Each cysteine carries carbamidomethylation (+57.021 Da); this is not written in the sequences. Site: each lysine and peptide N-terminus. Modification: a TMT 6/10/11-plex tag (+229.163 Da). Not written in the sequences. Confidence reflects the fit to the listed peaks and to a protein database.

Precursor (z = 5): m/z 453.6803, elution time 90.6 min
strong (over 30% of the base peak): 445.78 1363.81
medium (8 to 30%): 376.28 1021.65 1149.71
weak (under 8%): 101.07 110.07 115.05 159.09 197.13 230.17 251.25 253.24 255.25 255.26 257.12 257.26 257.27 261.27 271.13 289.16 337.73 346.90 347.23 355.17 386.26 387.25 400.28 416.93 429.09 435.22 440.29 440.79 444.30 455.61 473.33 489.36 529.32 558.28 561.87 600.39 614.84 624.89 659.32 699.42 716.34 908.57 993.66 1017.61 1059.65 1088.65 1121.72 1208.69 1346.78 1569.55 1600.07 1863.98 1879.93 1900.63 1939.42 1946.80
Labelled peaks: 376.28 = y1 +K; 489.36 = y2 +I; 337.73 = b2(2+) +SK; 386.26 = b3(2+) +P; 908.57 = b4 +H; 1021.65 = b5 +I; 1149.71 = b6 +Q; 624.89 = b7(2+) +V; 416.93 = b7(3+); 1363.81 = b8 +D; 600.39 = y3-NH3; 1346.78 = b8-NH3; 993.66 = a5; 1121.72 = a6; 115.05 = int GG; 101.07 = imm Q; 110.07 = imm H; 230.17 = cleaved tag
Match: SKPHIQVDIGGGQIK
Posterior probability: 99%
Formula: C93[13C]12H177N24[15N]3O27 | Mass error: +1.3 ppm | Bonds covered: 9 of 14 | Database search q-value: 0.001 | Source protein: Endoplasmic reticulum chaperone BIP (A0A3Q2EDD4) | Protein positions: 122-136 | Precursor neutral mass: 2263.365 Da | Order taken from the database: S1-K2, I9-Q13

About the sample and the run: The biological material was derived from Cyprinodon variegatus. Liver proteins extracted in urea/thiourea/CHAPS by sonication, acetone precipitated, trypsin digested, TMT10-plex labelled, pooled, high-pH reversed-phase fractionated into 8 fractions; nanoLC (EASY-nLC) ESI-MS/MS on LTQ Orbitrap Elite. Digested with trypsin. MS instrument: LTQ Orbitrap Elite.